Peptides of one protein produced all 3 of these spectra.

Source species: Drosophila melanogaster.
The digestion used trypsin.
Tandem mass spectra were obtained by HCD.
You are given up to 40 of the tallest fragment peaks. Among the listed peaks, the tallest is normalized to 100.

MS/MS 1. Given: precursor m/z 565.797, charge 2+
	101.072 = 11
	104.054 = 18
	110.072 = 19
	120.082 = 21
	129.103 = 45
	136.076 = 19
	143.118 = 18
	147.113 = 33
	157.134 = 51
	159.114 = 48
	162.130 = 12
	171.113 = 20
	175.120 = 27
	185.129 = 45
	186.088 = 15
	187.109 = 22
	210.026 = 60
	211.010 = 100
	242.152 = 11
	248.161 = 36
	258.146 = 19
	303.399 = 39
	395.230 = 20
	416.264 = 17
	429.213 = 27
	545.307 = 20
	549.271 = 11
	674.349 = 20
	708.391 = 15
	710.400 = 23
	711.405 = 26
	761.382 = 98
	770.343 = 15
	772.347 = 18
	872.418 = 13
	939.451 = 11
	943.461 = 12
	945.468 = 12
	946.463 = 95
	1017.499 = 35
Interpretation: LAGQSEELQR - 0.99
Explained peaks: imm(Q) = 101.072, a(2)+ = 157.134, y(1)+ = 175.120, b(2)+ = 185.129, b(3)+ = 242.152, y(3)+ = 416.264, y(4)+ = 545.307, y(5)+ = 674.349, y(6)+ = 761.382, y(7)-NH3+ = 872.418, b(9)-NH3+ = 939.451, y(8)+ = 946.463, y(9)+ = 1017.499

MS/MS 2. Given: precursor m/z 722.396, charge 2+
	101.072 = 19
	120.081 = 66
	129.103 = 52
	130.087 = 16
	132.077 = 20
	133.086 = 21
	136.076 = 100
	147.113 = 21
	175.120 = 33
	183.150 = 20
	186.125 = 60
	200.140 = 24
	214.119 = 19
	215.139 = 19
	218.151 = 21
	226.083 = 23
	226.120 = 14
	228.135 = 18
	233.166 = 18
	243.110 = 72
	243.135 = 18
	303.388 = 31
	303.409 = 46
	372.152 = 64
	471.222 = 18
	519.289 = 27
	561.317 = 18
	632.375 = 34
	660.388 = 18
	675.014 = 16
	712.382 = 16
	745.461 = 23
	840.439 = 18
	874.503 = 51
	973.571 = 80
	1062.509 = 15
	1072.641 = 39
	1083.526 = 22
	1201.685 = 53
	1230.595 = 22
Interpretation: NQEVVELISSAVR - 0.99
Explained peaks: imm(Q) = 101.072, y(1)+ = 175.120, internal-EL-CO = 215.139, b(2)-NH3+ = 226.083, b(2)+ = 243.110, internal-EL = 243.135, b(3)+ = 372.152, b(4)+ = 471.222, y(5)+ = 519.289, y(6)+ = 632.375, y(7)+ = 745.461, y(8)+ = 874.503, y(9)+ = 973.571, y(10)+ = 1072.641, y(11)+ = 1201.685
Probably mixed in: NVFNEQFGSVFR/2 at m/z 722.36, with b(2)+ = 214.119, y(6)+ = 712.382, y(7)+ = 840.439, y(9)+ = 1083.526, y(10)+ = 1230.595

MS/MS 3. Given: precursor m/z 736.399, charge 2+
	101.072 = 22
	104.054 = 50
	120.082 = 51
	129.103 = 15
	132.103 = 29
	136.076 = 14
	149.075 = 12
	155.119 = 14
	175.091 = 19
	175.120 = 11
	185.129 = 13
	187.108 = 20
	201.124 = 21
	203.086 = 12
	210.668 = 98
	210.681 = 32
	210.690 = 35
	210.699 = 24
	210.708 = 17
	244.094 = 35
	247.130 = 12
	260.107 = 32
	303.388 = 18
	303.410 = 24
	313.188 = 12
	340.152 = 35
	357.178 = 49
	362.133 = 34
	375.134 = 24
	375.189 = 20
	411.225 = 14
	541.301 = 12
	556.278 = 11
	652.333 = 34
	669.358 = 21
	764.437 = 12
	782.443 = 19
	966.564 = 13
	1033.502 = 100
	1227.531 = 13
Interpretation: QALENIILAMQDL - 0.98
Explained peaks: a(1)+ = 101.072, imm(M) = 104.054, y(1)+ = 132.103, y(2)+ = 247.130, b(3)+ = 313.188, y(3)-H2O+ = 357.178, internal-MQD = 375.134, y(3)+ = 375.189, b(5)+ = 556.278, b(6)-NH3+ = 652.333, b(6)+ = 669.358, b(7)-H2O+ = 764.437, b(7)+ = 782.443, b(9)+ = 966.564

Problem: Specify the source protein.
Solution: Decaprenyl diphosphate synthase subunit 2, isoform A (Pdss2, Q9VP87).

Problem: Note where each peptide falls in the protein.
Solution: NQEVVELISSAVR (228-240), LAGQSEELQR (320-329), QALENIILAMQDL (436-448).

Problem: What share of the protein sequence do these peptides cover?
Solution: 36 of its 448 residues (8%).